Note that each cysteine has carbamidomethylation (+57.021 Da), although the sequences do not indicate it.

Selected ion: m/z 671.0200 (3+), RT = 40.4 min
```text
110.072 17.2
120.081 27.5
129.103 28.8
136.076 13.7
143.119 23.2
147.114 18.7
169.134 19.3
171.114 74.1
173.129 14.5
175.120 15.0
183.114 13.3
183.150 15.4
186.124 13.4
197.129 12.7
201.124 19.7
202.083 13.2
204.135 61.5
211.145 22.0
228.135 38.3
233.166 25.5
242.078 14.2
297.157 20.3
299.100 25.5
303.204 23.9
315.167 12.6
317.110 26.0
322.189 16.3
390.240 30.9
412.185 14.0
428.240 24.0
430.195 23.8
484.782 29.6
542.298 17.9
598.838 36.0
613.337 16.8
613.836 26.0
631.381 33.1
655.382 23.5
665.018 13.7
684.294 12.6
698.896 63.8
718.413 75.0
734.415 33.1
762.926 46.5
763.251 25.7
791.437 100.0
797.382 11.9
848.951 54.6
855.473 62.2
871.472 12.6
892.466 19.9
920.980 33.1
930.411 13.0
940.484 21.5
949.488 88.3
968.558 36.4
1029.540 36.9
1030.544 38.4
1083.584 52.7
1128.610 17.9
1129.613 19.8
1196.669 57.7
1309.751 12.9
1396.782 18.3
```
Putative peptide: LGGSDGGASILDLHSGALSVGK (confidence 0.99)
Calculated monoisotopic mass: 2010.0382 Da | Error: -0.0 ppm | Intensity explained: 78% | Protein's organism: Homo sapiens | Precursor neutral mass: 2010.038 Da | Order not fixed by the main ion series: G16-L18
Explained peaks: y1 at 147.114; y2 at 204.135; y3 at 303.204; y4 at 390.240; y7 at 631.381; y8 at 718.413; y9 at 855.473; y9^2 at 428.240; y10 at 968.558; y10^2 at 484.782; y11 at 1083.584; y11^2 at 542.298; y12 at 1196.669; y12^2 at 598.838; y13 at 1309.751; y13^2 at 655.382; y14 at 1396.782; y14^2 at 698.896; y15^2 at 734.415; y16^2 at 762.926; y17^2 at 791.437; y18^2 at 848.951; y19^2 at 892.466; y20^2 at 920.980; y21^2 at 949.488; b2 at 171.114; b3 at 228.135; b4 at 315.167; b5 at 430.195; y1-H2O at 129.103; y2-H2O at 186.124; y21-H2O^2 at 940.484; b4-H2O at 297.157; b5-H2O at 412.185; b9-H2O at 684.294; b10-H2O at 797.382; a2 at 143.119; prec-H2O^3 at 665.018; internal SI-CO at 173.129; internal SI-H2O at 183.114; internal SI at 201.124; internal GGS at 202.083; internal GGSD at 317.110; imm(H) at 110.072

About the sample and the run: Species: Homo sapiens. How were the ions fragmented? By HCD.